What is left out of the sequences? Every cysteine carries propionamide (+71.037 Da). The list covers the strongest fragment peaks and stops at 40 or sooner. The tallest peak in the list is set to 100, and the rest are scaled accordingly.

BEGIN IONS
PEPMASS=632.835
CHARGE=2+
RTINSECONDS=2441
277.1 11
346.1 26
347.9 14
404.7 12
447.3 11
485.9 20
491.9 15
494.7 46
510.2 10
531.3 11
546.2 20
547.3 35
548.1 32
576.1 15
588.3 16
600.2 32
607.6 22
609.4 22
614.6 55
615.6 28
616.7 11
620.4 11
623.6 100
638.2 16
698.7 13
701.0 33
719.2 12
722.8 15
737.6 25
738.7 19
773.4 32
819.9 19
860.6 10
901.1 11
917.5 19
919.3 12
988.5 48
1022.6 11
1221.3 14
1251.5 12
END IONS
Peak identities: b2 = 277.1; y3 = 346.1; b3 = 347.9; y11-H2O++ = 485.9; b5 = 491.9; y11++ = 494.7; b6-H2O = 531.3; y5 = 546.2; y12++ = 576.1; b7-H2O = 588.3; prec-H2O++ = 623.6; b8 = 719.2; y8 = 773.4; y9 = 860.6; y10 = 917.5; b10 = 919.3; y11 = 988.5
Possible sequences:
1) IYAGSGGITVNGR | 99%
Modified residues: none; Chemical formula: C54H89N17O18; Theoretical neutral mass: 1263.6571 Da; Bond coverage: 7 of 12; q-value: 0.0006; Protein match: Small ribosomal subunit protein uS9 (rpsI, A0ABQ0E7V0); Species: Desulfovibrio falkowii; Measured neutral mass: 1263.655 Da; Order taken from the database: G6-I8, T9-V10, N11-R13

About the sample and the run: The sample was taken from Desulfovibrio falkowii. Experimental condition: strain: G11 (DSM 7057); material: cells; medium: heterotrophic (acetate/H2/CO2/sulphate); time: late exponential phase. Digestion of the proteins employed trypsin. Spectra were acquired by CID fragmentation; the instrument was LTQ Orbitrap. Fragment m/z values are accurate only to about 0.5.